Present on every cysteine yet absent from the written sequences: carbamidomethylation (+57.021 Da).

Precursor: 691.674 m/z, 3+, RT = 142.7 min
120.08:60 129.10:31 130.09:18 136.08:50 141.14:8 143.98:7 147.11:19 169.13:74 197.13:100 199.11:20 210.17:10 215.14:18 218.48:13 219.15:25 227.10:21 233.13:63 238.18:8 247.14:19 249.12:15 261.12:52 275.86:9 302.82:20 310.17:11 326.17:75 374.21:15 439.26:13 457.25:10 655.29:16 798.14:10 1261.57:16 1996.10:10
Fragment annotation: 147.11 is y1+ +K | 310.17 is y2+ +Y | 655.29 is y5+ +SEE | 1261.57 is y10+ | 197.13 is b2+ +[Delta:H(2)C(2)]-VA | 326.17 is b3+ +E | 439.26 is b4+ +L | 129.10 is y1-H2O+ | 130.09 is y1-NH3+ | 169.13 is a2+ | 215.14 is int IT | 233.13 is int PY-CO | 249.12 is int TF | 261.12 is int PY | 374.21 is int LPY | 120.08 is imm(F) | 136.08 is imm(Y)
Peptide: [Delta:H(2)C(2)]-VAELPYITFDKDSEEYK - 0.40
Observed mass: 2072.000 Da

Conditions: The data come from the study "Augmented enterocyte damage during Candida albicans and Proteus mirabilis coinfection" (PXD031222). The study covers Candida albicans and Proteus mirabilis HI4320. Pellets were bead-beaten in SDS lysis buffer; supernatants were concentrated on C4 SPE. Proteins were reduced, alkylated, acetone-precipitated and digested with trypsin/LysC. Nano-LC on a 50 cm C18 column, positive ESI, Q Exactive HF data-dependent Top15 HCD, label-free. The sample: strain: HI4320; medium: KBM cell culture medium; treatment: none (unconditioned medium); time: 5 h. Digestion protease: trypsin. MS used: Q Exactive HF.